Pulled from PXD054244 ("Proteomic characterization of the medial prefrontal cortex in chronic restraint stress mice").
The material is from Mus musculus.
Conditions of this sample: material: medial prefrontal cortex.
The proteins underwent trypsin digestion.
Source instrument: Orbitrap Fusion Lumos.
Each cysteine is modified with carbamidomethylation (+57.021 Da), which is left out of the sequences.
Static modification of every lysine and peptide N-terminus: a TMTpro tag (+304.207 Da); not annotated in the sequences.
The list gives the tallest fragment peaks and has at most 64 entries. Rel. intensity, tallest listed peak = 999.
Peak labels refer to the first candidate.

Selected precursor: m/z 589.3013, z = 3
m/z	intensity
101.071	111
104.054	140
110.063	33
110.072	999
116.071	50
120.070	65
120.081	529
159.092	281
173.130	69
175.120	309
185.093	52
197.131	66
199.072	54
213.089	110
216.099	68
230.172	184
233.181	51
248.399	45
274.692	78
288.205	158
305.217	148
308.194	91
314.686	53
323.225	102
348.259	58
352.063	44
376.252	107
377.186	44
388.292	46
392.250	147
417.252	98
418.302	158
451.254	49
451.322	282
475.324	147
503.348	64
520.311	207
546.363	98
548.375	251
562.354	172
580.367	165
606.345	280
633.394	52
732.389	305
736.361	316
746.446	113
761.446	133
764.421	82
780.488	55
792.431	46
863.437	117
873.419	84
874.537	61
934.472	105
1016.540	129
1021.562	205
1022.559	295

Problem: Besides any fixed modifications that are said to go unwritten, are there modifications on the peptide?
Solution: No, there is none to report.

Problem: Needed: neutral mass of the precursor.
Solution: 1764.882 Da, where the mass equals 3 times (m/z − 1.00728).

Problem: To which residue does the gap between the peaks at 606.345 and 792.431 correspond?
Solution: Difference 186.086, in line with tryptophan (W) (residue mass 186.079).

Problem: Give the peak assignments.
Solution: 175.120 y1, 288.205 y2, 417.252 y3, 736.361 y6, 873.419 y7, 392.250 b1, 606.345 b3, 792.431 b4, 110.072 Imm-H, 120.081 Imm-F, 159.092 Imm-W, 305.217 whole tag

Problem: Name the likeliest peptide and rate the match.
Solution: SVDWTHFGDELR, 99%

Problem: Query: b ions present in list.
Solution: b1, b3 and b4.

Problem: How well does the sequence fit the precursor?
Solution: Theoretical m/z 589.2991; mass error +3.7 ppm.